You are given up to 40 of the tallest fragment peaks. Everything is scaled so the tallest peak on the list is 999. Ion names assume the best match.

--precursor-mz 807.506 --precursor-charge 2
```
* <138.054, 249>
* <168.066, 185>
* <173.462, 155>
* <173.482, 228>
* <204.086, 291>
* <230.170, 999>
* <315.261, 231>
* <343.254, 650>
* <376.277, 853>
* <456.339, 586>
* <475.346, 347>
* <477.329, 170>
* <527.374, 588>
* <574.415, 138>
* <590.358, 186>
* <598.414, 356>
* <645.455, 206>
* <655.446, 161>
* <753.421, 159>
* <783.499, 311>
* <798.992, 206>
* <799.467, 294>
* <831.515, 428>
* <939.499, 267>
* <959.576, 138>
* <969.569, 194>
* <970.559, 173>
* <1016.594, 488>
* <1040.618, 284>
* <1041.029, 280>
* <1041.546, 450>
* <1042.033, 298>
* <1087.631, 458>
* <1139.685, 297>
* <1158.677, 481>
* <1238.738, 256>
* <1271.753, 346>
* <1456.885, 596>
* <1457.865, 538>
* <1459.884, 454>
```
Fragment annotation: y_1 +K[TMT6plex] 376.277 | y_2 +V 475.346 | y_3 +V 574.415 | y_4 +A 645.455 | y_6 +GE 831.515 | y_7 +Q 959.576 | y_8 +G 1016.594 | y_9 +A 1087.631 | y_10 +A 1158.677 | y_11 +L 1271.753 | b_1 +[TMT6plex]-L 343.254 | b_2 +L 456.339 | b_3 +A 527.374 | b_4 +A 598.414 | b_5 +G 655.446 | b_6 +Q 783.499 | b_8 +GE 969.569 | b_10 +AV 1139.685 | b_11 +V 1238.738 | a_1 315.261 | parent-NH3²⁺ 798.992 | intact tag 230.170
Peptide: [TMT6plex]-LLAAGQGEAVVK[TMT6plex] [high, 99%]
Calculated monoisotopic mass: 1612.9918 Da
Share of listed intensity explained: 62%
Bonds covered: 10 of 11
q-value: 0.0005

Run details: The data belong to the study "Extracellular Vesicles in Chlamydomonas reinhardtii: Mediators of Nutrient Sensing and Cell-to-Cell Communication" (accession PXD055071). The origin of the sample is Chlamydomonas reinhardtii. The sample was digested using trypsin. Run on Orbitrap Fusion, fragmented with HCD.